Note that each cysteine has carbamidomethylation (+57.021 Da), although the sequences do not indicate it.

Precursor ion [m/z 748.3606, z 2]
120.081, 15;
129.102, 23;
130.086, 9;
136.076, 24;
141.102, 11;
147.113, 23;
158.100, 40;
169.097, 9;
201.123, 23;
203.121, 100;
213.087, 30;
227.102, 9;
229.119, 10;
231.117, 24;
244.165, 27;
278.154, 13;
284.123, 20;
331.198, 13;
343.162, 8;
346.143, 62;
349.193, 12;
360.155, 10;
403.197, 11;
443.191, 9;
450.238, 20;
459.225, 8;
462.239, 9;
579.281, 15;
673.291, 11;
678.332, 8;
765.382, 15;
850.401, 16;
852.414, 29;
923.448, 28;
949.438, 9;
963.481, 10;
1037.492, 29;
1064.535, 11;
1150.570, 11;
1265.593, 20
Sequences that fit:
1. MVDLNASSVETAMK, high
Elemental formula: C61H106N16O23S2; Calculated mass: 1494.7058 Da; Matched intensity: 61%; Backbone bonds with an ion: 11 of 13; Order not fixed by the main ion series: M1-V2, S8-V9
Identified fragments:
147.11 → y1
278.15 → y2
349.19 → y3
450.24 → y4
579.28 → y5
765.38 → y7
852.41 → y8
923.45 → y9
1037.49 → y10
1150.57 → y11
1265.59 → y12
231.12 → b2
346.14 → b3
459.23 → b4
129.10 → y1-H2O
130.09 → y1-NH3
203.12 → a2
201.12 → int. DL-CO
229.12 → int. DL
343.16 → int. DLN

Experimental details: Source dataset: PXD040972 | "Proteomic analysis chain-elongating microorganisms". Recorded for this sample: organism: Clostridium kluyveri-dominated enrichment culture; material: cell pellet; medium: mineral medium. The sample was digested using trypsin. Run on Q Exactive, fragmented with HCD.